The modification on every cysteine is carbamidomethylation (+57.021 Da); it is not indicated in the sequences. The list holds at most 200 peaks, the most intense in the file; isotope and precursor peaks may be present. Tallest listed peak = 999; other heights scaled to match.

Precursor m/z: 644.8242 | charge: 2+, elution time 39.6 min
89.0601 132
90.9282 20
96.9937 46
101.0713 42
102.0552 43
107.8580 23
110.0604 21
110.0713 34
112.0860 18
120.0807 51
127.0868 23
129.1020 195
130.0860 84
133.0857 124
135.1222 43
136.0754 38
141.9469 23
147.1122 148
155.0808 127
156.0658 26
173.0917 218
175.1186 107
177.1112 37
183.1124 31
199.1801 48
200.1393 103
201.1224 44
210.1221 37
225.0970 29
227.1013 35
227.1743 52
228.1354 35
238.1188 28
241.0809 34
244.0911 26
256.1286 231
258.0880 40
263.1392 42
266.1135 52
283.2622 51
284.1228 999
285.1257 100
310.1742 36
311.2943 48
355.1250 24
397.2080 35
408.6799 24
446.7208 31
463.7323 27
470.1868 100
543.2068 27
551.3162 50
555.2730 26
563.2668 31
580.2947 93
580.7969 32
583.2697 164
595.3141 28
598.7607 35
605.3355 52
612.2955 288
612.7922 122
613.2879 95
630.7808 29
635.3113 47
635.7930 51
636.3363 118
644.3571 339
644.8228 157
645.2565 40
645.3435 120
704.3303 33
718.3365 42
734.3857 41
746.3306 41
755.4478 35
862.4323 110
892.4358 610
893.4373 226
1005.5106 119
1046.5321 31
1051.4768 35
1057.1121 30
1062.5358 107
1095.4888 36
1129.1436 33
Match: [Delta:H(2)C(2)]-EQIPEDQLYK
Confidence in the match: fairly high
Mass error: -0.6 ppm | Matched intensity: 47% | Backbone bonds with an ion: 6 of 9 | Protein match: Calcium-transporting ATPase (Atp2b3, Q0VF55) | Organism: Mus musculus
Annotation:
ion	m/z
b2	284.1228
y7	892.4358
a2	256.1286
y7 iso1	893.4373
y1-H2O	129.1020
internal PEDQL	583.2697
precursor++	644.8228
y1	147.1122
y8	1005.5106
b2 iso1	285.1257
internal PEDQ	470.1868
y1-NH3	130.0860
b2-H2O	266.1135
y4	551.3162
immonium E	102.0552
immonium Q	101.0713
internal PEDQLY	746.3306
immonium Y	136.0754
y2	310.1742
b3	397.2080
y7++	446.7208
b1	156.0658

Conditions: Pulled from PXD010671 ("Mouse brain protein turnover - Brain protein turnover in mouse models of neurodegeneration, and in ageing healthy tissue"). Species of origin: Mus musculus. Experimental condition: medium: heavy lysine (13C6-lysine) diet. The proteins were cleaved with trypsin. Recorded with HCD fragmentation (instrument: Q Exactive).